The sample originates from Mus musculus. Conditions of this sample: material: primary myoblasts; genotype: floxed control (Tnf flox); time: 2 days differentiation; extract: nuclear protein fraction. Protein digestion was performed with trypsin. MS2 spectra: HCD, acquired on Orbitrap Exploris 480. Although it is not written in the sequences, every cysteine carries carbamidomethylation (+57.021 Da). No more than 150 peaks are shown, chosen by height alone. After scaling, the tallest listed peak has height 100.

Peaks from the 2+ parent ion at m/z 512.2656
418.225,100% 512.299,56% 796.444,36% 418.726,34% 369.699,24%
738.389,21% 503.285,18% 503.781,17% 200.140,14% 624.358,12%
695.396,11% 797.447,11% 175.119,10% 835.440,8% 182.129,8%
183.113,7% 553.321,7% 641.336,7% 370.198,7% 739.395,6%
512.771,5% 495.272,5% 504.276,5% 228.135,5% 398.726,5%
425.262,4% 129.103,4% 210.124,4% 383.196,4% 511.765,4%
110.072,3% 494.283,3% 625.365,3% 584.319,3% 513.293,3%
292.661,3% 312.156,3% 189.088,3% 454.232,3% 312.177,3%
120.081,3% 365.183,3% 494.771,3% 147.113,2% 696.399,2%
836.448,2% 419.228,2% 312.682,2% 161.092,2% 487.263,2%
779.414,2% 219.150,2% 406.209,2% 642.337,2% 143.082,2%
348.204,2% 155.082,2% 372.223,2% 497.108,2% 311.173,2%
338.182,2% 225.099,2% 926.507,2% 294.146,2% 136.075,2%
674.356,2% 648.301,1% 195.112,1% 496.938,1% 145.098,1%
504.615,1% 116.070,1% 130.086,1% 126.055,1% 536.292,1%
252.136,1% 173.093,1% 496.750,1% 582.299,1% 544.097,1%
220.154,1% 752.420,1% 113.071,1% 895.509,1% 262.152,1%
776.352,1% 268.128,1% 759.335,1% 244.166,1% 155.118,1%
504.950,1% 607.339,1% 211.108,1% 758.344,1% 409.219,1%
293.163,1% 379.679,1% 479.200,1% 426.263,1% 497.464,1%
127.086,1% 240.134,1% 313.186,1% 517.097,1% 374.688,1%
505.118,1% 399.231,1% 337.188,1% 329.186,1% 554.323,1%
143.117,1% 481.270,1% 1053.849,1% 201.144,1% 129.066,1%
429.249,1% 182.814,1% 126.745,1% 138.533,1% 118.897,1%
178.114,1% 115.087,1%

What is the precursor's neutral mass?
The calculation (m/z − 1.00728) × 2 returns 1022.517 Da.

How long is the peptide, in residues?
Residues: 10.

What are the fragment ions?
y1 +R 175.119, y4 +PNT 487.263, y5 +P 584.319, y5++ 292.661, y6 +G 641.336, y7 +P 738.389, y7++ 369.699, y8 +P 835.440, y8++ 418.225, b2 +ST 189.088, b4 +PP 383.196, y8-H2O++ 409.219, b3-H2O 268.128, b4-H2O 365.183, a2 161.092, int PG-CO 127.086, int PG 155.082, int PP 195.112, int PPG 252.136, y5++ iso1 293.163, y7++ iso1 370.198, y8++ iso1 418.726, y8++ iso2 419.228, y6 iso1 642.337, y7 iso1 739.395, y8 iso1 836.448

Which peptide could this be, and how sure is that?
STPPGPPNTR [99%]